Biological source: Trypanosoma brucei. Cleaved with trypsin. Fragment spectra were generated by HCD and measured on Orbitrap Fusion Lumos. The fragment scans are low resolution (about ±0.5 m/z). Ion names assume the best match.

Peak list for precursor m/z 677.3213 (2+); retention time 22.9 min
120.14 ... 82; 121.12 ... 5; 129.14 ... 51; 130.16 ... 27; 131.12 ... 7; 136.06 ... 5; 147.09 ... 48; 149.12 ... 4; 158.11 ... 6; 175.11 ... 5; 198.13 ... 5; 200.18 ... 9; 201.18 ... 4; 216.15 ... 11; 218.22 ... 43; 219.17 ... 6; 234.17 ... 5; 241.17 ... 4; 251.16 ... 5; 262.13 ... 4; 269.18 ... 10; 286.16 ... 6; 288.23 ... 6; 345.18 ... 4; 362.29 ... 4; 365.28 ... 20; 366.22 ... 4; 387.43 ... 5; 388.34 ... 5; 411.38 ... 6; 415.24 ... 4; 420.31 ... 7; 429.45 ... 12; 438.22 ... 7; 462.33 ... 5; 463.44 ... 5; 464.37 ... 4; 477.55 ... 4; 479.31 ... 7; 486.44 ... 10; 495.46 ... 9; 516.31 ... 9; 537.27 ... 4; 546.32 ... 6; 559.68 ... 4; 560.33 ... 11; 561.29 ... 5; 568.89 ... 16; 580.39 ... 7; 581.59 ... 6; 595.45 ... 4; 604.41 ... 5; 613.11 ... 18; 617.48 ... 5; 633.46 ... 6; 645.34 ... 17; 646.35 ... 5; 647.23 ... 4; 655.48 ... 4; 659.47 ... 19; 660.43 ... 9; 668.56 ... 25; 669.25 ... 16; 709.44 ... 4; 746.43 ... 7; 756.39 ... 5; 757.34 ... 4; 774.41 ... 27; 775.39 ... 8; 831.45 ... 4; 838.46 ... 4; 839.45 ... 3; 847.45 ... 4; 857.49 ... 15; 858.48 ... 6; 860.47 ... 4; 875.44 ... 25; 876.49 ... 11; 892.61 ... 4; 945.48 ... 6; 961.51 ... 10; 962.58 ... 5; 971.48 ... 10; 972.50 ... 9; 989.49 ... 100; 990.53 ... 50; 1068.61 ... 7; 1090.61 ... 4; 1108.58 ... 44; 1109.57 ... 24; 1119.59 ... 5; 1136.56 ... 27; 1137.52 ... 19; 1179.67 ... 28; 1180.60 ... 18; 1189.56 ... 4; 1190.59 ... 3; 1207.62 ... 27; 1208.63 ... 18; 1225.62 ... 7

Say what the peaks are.
147.09 -> y1 | 218.22 -> y2 | 365.28 -> y3 | 479.31 -> y4 | 580.39 -> y5 | 709.44 -> y6 | 838.46 -> y7 | 1068.61 -> y9 | 613.11 -> y10++ | 286.16 -> b2 | 516.31 -> b4 | 645.34 -> b5 | 774.41 -> b6 | 875.44 -> b7 | 989.49 -> b8 | 495.46 -> b8++ | 1136.56 -> b9 | 568.89 -> b9++ | 1207.62 -> b10 | 129.14 -> y1-H2O | 200.18 -> y2-H2O | 462.33 -> y4-NH3 | 269.18 -> b2-NH3 | 756.39 -> b6-H2O | 857.49 -> b7-H2O | 971.48 -> b8-H2O | 1119.59 -> b9-NH3 | 1189.56 -> b10-H2O | 746.43 -> a6 | 847.45 -> a7 | 961.51 -> a8 | 1108.58 -> a9 | 668.56 -> precursor-H2O++ | 120.14 -> imm F | 366.22 -> y3 13C | 646.35 -> b5 13C | 775.39 -> b6 13C | 876.49 -> b7 13C | 990.53 -> b8 13C | 1137.52 -> b9 13C | 1208.63 -> b10 13C

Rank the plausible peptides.
ERTEEETNFAK - 0.99